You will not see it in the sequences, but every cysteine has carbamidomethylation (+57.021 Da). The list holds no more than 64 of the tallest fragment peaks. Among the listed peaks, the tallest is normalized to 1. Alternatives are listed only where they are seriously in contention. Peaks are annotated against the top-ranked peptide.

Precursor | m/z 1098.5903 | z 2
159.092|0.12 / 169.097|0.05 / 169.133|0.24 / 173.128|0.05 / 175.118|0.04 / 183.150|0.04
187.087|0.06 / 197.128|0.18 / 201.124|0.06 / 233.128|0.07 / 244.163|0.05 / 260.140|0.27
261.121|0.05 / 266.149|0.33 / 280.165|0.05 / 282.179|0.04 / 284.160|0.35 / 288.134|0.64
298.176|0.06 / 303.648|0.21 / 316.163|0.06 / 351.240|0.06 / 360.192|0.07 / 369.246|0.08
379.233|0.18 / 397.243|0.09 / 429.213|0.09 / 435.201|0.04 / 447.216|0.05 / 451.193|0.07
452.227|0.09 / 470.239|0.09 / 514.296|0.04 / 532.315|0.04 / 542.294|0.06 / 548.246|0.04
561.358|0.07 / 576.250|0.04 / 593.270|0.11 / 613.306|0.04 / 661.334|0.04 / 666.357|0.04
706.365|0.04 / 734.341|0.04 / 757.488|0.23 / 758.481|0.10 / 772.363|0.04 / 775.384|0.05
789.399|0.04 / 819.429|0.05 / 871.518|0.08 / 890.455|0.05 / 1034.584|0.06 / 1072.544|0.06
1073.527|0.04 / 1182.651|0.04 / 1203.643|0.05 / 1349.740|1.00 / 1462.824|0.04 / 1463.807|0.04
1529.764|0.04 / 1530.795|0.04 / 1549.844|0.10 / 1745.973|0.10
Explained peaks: 561.358 is y5 | 757.488 is y7 +PV | 871.518 is y8 +N | 1034.584 is y9 +Y | 1349.740 is y12 +PAF | 1462.824 is y13 +I | 1549.844 is y14 +S | 1745.973 is y16 +PV | 288.134 is b2 +TW | 451.193 is b3 +Y | 548.246 is b4 +P | 734.341 is b6 +VS | 260.140 is a2 | 169.097 is internal-PA | 169.133 is internal-PV-CO | 173.128 is internal-SI-CO | 197.128 is internal-PV | 201.124 is internal-SI | 233.128 is internal-YP-CO | 261.121 is internal-YP | 266.149 is internal-PVS-H2O | 280.165 is internal-SIP-H2O | 282.179 is internal-IPA | 284.160 is internal-PVS | 298.176 is internal-SIP | 316.163 is internal-PAF | 360.192 is internal-YPV | 397.243 is internal-PVSI | 593.270 is internal-PAFYN | 159.092 is Imm-W
Proposed sequence: TWYPVSIPAFYNPVTSLLK - almost certain
Mods: none
Elemental formula: C108H158N22O27
Monoisotopic mass: 2195.1667 Da
Matched intensity: 70%
Backbone bonds with an ion: 10 of 18
Taxon: Homo sapiens
Precursor neutral mass: 2195.166 Da
Order taken from the database: T1-W2, P8-F10, P13-V14, T15-K19

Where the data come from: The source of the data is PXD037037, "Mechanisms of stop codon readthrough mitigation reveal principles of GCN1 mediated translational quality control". The study's record names Caenorhabditis elegans and Homo sapiens. The digestion used trypsin. For these measurements the instrument was Q Exactive HF and fragmentation was done by HCD.